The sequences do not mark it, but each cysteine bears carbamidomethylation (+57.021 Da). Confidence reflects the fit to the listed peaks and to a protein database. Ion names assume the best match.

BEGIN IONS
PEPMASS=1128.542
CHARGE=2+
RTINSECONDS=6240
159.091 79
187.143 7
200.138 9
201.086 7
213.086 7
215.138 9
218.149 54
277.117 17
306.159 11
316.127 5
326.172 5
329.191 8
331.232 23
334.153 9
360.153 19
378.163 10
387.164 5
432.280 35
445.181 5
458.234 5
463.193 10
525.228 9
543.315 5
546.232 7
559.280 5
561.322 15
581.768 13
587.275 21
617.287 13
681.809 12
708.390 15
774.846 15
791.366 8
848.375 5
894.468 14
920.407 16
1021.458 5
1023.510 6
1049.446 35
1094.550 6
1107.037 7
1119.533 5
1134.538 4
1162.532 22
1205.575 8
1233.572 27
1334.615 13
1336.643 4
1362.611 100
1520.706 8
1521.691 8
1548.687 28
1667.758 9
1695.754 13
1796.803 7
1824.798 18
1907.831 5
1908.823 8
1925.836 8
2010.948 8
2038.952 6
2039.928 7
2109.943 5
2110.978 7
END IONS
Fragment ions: 218.149 y2 +AK | 331.232 y3 +L | 432.280 y4 +T | 561.322 y5 +E | 708.390 y6 +F | 894.468 y7 +W | 1023.510 y8 +E | 1094.550 y9 +A | 329.191 b3 +TAR | 458.234 b4 +E | 587.275 b5 +E | 791.366 b7 +GF | 920.407 b8 +E | 1049.446 b9 +E | 525.228 b9++ | 1162.532 b10 +L | 581.768 b10++ | 1233.572 b11 +A | 617.287 b11++ | 1362.611 b12 +E | 681.809 b12++ | 1548.687 b13 +W | 774.846 b13++ | 1695.754 b14 +F | 848.375 b14++ | 1824.798 b15 +E | 1925.836 b16 +T | 200.138 y2-H2O | 543.315 y5-H2O | 1907.831 b16-H2O | 1908.823 b16-NH3 | 559.280 a5 | 1021.458 a9 | 1134.538 a10 | 1205.575 a11 | 1334.615 a12 | 1667.758 a14 | 1796.803 a15 | 1119.533 precursor-H2O++ | 187.143 int TL-CO | 201.086 int AE | 215.138 int TL | 277.117 int FE | 306.159 int WF-CO | 316.127 int EW | 334.153 int WF | 360.153 int FET-H2O | 378.163 int FET | 387.164 int AEW | 445.181 int EWF-H2O | 463.193 int EWF | 159.091 imm W
Peptide: TAREEGFEELAEWFETLAK
Confidence: 99%
PTMs: none
Calculated monoisotopic mass: 2255.0746 Da
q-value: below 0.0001
Protein match: Rubrerythrin (rbr, A0A0K2GF07)
Order taken from the database: T1-R3, G6-F7, A18-K19

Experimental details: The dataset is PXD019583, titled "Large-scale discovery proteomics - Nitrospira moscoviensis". Sampled organism(s): Nitrospira moscoviensis. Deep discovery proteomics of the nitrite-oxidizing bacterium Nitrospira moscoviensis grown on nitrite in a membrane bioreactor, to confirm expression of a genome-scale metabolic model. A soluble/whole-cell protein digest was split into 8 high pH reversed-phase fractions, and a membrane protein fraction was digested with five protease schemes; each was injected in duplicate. Digest: trypsin. Mass spectrometer used: Q Exactive.